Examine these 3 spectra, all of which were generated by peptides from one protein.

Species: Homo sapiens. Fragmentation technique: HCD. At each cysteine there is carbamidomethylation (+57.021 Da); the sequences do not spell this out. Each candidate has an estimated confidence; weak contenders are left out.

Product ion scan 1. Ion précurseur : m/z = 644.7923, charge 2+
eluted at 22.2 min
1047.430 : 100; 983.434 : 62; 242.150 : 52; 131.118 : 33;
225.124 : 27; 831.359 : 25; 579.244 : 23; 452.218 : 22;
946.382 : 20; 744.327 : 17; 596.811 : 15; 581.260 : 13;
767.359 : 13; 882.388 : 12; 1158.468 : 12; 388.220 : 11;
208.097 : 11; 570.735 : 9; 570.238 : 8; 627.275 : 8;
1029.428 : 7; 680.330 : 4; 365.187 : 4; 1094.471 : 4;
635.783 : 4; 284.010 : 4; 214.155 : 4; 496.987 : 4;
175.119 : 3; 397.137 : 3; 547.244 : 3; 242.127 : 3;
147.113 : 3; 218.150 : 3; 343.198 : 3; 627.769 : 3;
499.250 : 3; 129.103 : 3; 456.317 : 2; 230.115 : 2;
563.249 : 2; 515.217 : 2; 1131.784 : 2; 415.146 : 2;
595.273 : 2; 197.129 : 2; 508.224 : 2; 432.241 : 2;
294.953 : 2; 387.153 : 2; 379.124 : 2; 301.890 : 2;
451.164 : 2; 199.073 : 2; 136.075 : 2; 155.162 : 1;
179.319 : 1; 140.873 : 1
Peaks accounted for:
- 129.103: y_1-H2O
- 136.075: imm. Y
- 147.113: y_1
- 214.155: a_2
- 218.150: y_2
- 225.124: b_2-NH3
- 230.115: internal-QT
- 242.150: b_2
- 343.198: b_3
- 365.187: y_3
- 388.220: y_4-CH4SO
- 452.218: y_4
- 515.217: y_9-H2O 2+
- 563.249: y_5-H2O
- 579.244: y_10-H2O 2+
- 581.260: y_5
- 635.783: parent-H2O 2+
- 680.330: y_6-CH4SO
- 744.327: y_6
- 767.359: y_7-CH4SO
- 831.359: y_7
- 882.388: y_8-CH4SO
- 946.382: y_8
- 983.434: y_9-CH4SO
- 1029.428: y_9-H2O
- 1047.430: y_9
- 1158.468: y_10-NH3
Suggested sequence: IQTDSYESM(ox)AK, 99%

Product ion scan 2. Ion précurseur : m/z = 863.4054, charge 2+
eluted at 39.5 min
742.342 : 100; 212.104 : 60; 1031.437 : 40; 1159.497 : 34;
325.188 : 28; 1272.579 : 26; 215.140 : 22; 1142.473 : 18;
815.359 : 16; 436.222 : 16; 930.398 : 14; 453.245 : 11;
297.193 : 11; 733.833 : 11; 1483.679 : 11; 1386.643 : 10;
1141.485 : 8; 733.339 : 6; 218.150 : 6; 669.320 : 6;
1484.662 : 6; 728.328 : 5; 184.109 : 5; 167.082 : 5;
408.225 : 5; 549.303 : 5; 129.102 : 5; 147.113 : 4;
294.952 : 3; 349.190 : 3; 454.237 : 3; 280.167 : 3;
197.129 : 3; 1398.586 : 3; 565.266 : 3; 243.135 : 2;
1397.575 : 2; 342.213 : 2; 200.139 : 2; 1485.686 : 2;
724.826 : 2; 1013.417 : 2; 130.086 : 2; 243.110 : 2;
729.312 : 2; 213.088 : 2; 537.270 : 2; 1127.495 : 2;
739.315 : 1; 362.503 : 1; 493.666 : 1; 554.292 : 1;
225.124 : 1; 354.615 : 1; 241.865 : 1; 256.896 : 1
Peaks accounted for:
- 129.102: y_1-H2O
- 130.086: y_1-NH3
- 147.113: y_1
- 184.109: internal-PN-CO
- 200.139: y_2-H2O
- 212.104: internal-PN
- 215.140: a_2
- 218.150: y_2
- 225.124: b_2-H2O
- 243.135: b_2
- 325.188: internal-IPN
- 349.190: y_3
- 436.222: y_4
- 453.245: internal-PNIQ
- 454.237: b_4
- 549.303: b_5-H2O
- 554.292: internal-PNIQT
- 565.266: y_5
- 669.320: internal-PNIQTD
- 728.328: y_6
- 733.339: y_13-H2O 2+
- 733.833: y_13-NH3 2+
- 742.342: y_13 2+
- 815.359: y_7
- 930.398: y_8
- 1013.417: y_9-H2O
- 1031.437: y_9
- 1141.485: y_10-H2O
- 1142.473: y_10-NH3
- 1159.497: y_10
- 1272.579: y_11
- 1483.679: y_13
Suggested sequence: EIPNIQTDSYESMAK, 99%

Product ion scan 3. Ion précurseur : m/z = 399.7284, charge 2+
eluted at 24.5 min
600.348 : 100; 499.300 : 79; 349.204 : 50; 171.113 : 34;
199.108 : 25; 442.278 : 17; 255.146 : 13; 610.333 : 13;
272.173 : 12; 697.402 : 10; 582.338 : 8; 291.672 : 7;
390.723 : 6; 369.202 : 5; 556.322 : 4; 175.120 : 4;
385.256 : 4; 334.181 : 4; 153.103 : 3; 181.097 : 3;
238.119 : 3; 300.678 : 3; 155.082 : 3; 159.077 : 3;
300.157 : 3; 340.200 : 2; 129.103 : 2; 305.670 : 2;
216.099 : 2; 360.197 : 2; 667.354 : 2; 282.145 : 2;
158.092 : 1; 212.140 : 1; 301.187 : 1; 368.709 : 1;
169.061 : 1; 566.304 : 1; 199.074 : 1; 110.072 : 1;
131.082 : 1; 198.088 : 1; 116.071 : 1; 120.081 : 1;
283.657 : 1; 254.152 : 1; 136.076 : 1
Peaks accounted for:
- 131.082: internal-TG-CO
- 158.092: y_1-NH3
- 159.077: internal-TG
- 171.113: a_2
- 175.120: y_1
- 181.097: b_2-H2O
- 198.088: internal-TGG-H2O
- 199.108: b_2
- 216.099: internal-TGG
- 255.146: y_2-NH3
- 272.173: y_2
- 282.145: b_3-H2O
- 291.672: y_6-H2O 2+
- 300.157: b_3
- 300.678: y_6 2+
- 340.200: y_7-H2O 2+
- 349.204: y_7 2+
- 385.256: y_3
- 390.723: parent-H2O 2+
- 442.278: y_4
- 499.300: y_5
- 582.338: y_6-H2O
- 600.348: y_6
- 697.402: y_7
Suggested sequence: TPTGGLPR, 99%

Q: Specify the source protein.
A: Zinc finger protein Pegasus (IKZF5, Q9H5V7).

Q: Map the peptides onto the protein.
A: EIPNIQTDSYESMAK (218-232), IQTDSYESMAK (222-232), TPTGGLPR (234-241).

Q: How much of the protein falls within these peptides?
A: 23 of 419 amino acid residues (5%).